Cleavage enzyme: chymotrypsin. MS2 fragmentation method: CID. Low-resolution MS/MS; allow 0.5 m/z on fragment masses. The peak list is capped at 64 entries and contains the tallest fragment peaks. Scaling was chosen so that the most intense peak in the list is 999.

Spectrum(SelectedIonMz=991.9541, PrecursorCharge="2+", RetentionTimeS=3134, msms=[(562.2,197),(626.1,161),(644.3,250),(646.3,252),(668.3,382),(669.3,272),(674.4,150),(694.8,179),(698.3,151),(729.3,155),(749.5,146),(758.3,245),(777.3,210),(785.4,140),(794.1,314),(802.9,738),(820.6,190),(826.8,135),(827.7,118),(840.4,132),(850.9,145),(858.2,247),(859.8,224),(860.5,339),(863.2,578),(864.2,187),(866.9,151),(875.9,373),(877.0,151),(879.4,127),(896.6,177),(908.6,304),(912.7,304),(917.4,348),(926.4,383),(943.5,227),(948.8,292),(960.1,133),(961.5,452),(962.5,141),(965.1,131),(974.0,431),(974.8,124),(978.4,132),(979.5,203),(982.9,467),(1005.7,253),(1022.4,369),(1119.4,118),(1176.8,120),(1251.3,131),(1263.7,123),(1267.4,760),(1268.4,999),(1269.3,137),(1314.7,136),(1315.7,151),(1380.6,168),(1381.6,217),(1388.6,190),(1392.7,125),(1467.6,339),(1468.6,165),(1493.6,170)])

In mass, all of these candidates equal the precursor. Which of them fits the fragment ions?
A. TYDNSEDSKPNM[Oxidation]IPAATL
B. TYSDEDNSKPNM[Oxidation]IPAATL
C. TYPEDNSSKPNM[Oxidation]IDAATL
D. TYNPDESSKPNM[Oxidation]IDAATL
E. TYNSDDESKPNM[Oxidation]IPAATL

D - TYNPDESSKPNM[Oxidation]IDAATL.

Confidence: 0.99
Ion assignments: y15++ at 802.9, precursor-H2O++ at 982.9, y9 at 961.5, b17++ at 926.4, b16++ at 875.9, b9 at 1022.4, y9-H2O at 943.5, y16++ at 859.8, b13 at 1493.6, b12 at 1380.6, y9 13C at 962.5, y13 at 1392.7, y12 at 1263.7, y11 at 1176.8, b10 at 1119.4